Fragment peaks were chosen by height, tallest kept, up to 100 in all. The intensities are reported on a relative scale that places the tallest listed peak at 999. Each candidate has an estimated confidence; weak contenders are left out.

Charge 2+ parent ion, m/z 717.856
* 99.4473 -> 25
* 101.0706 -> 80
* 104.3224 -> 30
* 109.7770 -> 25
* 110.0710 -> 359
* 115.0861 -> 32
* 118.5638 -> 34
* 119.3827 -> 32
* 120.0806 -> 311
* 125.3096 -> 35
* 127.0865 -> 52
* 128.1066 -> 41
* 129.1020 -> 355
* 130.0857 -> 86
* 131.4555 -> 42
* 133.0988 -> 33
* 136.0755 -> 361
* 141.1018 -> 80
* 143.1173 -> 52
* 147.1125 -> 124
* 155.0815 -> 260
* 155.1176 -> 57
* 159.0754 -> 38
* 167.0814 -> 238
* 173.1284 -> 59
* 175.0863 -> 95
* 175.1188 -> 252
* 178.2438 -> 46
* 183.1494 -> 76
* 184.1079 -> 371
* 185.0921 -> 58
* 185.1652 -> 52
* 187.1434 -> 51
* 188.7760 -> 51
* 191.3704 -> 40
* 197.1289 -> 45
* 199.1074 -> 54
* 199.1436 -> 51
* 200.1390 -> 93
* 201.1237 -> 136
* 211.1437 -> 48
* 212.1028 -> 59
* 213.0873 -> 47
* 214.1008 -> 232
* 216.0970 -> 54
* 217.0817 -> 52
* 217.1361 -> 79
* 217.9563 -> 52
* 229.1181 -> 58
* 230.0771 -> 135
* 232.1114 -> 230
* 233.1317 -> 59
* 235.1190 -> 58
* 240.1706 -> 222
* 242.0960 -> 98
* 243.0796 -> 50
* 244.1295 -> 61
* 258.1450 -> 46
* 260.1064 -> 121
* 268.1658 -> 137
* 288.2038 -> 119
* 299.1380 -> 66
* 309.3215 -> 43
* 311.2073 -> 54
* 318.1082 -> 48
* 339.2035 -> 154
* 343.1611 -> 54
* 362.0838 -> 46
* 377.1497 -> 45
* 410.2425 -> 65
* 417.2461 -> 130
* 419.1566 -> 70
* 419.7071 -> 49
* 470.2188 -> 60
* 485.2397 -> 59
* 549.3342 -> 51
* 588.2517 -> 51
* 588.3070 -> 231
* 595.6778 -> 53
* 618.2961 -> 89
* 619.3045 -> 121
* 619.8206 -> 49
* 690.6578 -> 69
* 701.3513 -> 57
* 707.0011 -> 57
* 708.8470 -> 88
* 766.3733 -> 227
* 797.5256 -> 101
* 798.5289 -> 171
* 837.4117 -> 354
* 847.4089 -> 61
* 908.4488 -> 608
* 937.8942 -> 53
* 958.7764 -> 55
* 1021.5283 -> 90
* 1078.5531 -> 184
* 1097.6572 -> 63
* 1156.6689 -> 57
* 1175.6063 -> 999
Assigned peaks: 175.1188 is y1; 288.2038 is y2; 417.2461 is y3; 619.3045 is y5; 766.3733 is y6; 837.4117 is y7; 908.4488 is y8; 1021.5283 is y9; 1078.5531 is y10; 1175.6063 is y11; 588.3070 is y11++; 260.1064 is b2; 242.0960 is b2-H2O; 243.0796 is b2-NH3; 101.0706 is a1; 232.1114 is a2; 708.8470 is precursor-H2O++; 268.1658 is int PGI; 339.2035 is int PGIA; 410.2425 is int PGIAA; 120.0806 is imm(F)
Proposed peptide: QMPGIAAFSDELR
Probability: 98%
Calculated mass: 1433.6973 Da | Share of listed intensity explained: 41% | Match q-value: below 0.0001 | Neutral mass: 1433.697 Da | Residues whose order the peaks leave open: Q1-M2, S9-D10

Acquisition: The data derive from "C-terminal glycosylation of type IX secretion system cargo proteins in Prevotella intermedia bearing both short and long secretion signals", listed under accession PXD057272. This sample is of Prevotella intermedia ATCC 25611 = DSM 20706 origin. Recorded for this sample: strain: ATCC 25611; medium: brain-heart infusion and tryptic soy broth with hemin, vitamin K and cysteine; time: 24 h growth. Cleaved with trypsin. The spectra were recorded on Orbitrap Fusion Lumos.